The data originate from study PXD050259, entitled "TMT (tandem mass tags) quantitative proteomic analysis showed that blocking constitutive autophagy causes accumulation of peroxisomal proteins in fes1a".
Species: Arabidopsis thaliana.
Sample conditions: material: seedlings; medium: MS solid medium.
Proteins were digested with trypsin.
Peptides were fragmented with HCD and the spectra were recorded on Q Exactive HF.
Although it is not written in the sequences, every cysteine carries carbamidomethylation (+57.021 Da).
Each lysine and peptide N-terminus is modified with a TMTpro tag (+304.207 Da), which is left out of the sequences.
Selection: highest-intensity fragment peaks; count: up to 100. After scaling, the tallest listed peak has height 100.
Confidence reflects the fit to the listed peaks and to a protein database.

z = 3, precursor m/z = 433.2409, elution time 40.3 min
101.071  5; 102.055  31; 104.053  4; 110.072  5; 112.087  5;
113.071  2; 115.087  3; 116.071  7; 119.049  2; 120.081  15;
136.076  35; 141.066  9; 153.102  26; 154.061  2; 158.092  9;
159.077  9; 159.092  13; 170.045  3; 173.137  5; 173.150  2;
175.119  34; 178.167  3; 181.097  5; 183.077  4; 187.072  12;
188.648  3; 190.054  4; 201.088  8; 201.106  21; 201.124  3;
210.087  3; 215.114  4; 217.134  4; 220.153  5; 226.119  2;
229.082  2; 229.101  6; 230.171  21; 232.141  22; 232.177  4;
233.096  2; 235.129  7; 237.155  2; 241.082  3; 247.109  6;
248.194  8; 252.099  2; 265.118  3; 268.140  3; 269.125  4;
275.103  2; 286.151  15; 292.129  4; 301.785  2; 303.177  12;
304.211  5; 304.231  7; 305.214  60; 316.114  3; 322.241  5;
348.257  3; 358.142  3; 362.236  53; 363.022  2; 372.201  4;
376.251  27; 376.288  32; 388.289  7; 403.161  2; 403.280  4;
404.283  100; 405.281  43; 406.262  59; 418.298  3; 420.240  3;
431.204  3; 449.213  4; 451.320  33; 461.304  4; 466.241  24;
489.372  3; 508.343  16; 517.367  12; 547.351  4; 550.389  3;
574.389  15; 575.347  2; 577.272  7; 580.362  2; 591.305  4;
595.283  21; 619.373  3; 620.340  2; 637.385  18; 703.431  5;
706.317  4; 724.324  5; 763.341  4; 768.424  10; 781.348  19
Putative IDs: {"VIGEEYQR": "99%"}
Formula: C51[13C]7H93N13[15N]2O18 | Precursor mass error: +0.8 ppm | Intensity explained: 42% | Precursor neutral mass: 1296.701 Da | Order not shown by the fragments: none
Fragment annotation:
m/z 101.071: immonium Q
m/z 102.055: immonium E
m/z 112.087: immonium R-NH3
m/z 136.076: immonium Y
m/z 158.092: y1-NH3
m/z 175.119: y1
m/z 286.151: y2-NH3
m/z 303.177: y2
m/z 305.214: cleaved tag
m/z 316.114: int GEE
m/z 376.288: a1
m/z 404.283: b1
m/z 449.213: y3-NH3
m/z 466.241: y3
m/z 489.372: a2
m/z 517.367: b2
m/z 574.389: b3
m/z 577.272: y4-H2O
m/z 595.283: y4
m/z 703.431: b4
m/z 706.317: y5-H2O
m/z 724.324: y5
m/z 763.341: y6-H2O
m/z 781.348: y6